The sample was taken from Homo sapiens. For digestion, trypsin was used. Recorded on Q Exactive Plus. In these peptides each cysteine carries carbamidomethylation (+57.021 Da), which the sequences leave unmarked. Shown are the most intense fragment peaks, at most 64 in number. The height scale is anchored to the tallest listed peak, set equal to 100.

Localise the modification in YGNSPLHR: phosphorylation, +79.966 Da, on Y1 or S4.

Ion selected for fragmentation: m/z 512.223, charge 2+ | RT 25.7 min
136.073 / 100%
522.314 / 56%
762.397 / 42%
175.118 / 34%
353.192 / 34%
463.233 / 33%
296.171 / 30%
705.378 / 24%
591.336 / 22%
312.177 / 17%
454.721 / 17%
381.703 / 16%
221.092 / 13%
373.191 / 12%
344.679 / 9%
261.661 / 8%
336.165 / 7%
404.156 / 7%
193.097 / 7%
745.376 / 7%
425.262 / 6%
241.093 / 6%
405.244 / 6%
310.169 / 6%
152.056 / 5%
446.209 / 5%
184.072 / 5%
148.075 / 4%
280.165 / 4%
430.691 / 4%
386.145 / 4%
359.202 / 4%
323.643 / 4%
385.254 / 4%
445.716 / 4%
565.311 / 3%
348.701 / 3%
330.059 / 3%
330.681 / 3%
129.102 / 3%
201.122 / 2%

Take b2 at 221.092 and y7++ at 430.691: this evidence fits S4 and not Y1. The site is S4, that is, YGNS[Phospho]PLHR.

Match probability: 0.99
Fragment assignments: 175.118 [y1]; 193.097 [a2]; 221.092 [b2]; 261.661 [y4++]; 296.171 [y5-H3PO4++]; 312.177 [y2]; 353.192 [y6-H3PO4++]; 381.703 [y7-H3PO4++]; 404.156 [b4-H3PO4]; 425.262 [y3]; 430.691 [y7++]; 463.233 [precursor-H3PO4++]; 522.314 [y4]; 591.336 [y5-H3PO4]; 705.378 [y6-H3PO4]; 762.397 [y7-H3PO4]